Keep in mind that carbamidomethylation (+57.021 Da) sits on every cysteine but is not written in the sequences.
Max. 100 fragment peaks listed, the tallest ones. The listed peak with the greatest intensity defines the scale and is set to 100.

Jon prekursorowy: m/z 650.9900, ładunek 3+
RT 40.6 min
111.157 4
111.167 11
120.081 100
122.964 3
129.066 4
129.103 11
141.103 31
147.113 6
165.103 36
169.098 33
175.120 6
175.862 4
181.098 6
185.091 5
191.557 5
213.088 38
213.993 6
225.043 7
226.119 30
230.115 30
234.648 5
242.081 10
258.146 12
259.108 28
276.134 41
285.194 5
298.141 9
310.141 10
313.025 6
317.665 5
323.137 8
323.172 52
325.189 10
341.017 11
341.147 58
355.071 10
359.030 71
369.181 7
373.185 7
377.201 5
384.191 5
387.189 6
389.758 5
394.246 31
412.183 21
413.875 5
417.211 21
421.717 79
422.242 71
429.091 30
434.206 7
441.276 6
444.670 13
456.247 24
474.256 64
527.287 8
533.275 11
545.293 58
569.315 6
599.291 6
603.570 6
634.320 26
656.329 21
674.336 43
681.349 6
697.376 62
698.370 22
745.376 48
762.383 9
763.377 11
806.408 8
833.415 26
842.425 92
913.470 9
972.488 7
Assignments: {"y1": 147.113, "y3": 377.201, "y4": 474.256, "y5": 545.293, "y6": 674.336, "y7": 745.376, "y8": 842.425, "y8(2+)": 421.717, "y9": 913.470, "b2": 276.134, "b3": 373.185, "b6": 697.376, "y1-H2O": 129.103, "y2-H2O": 258.146, "y4-H2O": 456.247, "y5-H2O": 527.287, "y6-H2O": 656.329, "b2-NH3": 259.108, "int(AP-CO)": 141.103, "int(AP)": 169.098, "int(PD-CO)": 185.091, "int(PD)": 213.088, "int(QP)": 226.119, "int(Q[+0.9840]AP)": 298.141, "int(QPP)": 323.172, "int(PQV)": 325.189, "int(PPQV)": 422.242, "int(PPQVPD)": 634.320, "imm F": 120.081}
Best hit: FQPPQVPDQ[+0.9840]APAEAPTEK
Conf.: moderate
Other contenders: FQPPQVPDQAPAEAPTEK via the M+1 peak - very weak; FQPPQ[+0.9840]VPDQAPAEAPTEK - very weak
Protein: Ribosomal RNA-processing protein 8 (RRP8, O43159); Residues: 202-219; Organism: Homo sapiens

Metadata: Species: Homo sapiens. The peptides result from digestion with trypsin. Fragmentation type: HCD.